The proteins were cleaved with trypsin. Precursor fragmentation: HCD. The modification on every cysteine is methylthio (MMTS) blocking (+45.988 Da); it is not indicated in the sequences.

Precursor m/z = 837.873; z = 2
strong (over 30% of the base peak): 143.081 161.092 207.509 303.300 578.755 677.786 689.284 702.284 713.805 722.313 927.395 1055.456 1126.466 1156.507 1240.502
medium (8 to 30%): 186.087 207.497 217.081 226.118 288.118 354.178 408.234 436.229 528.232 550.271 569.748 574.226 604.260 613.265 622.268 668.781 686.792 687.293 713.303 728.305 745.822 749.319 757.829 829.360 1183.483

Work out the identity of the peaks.
161.092 -> y2 +AA; 574.226 -> b5; 702.284 -> b6 +Q; 927.395 -> b8 +PQ; 1055.456 -> b9 +Q; 528.232 -> b9++; 1156.507 -> b10 +T; 578.755 -> b10++; 622.268 -> b11++ +S; 686.792 -> b12++ +E; 722.313 -> b13++ +A; 757.829 -> b14++ +A; 143.081 -> y2-H2O; 569.748 -> b10-H2O++; 613.265 -> b11-H2O++; 677.786 -> b12-H2O++; 713.303 -> b13-H2O++; 749.319 -> b14-NH3++; 829.360 -> prec-NH3++; 217.081 -> int SE; 226.118 -> int QP; 288.118 -> int SEA; 354.178 -> int QPQ; 687.293 -> b12++ 13C; 713.805 -> b13-H2O++ 13C

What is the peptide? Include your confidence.
SYGHEQPQQTSEAAAA, almost certain

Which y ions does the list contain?
y2.

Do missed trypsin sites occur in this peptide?
The peptide contains none.

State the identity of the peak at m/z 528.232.
m/z 528.232 corresponds to b9++, i.e. the first 9 residues (SYGHEQPQQ), charge 2+.

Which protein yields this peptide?
Protein TASOR (Tasor, Q69ZR9), residues 63 to 78.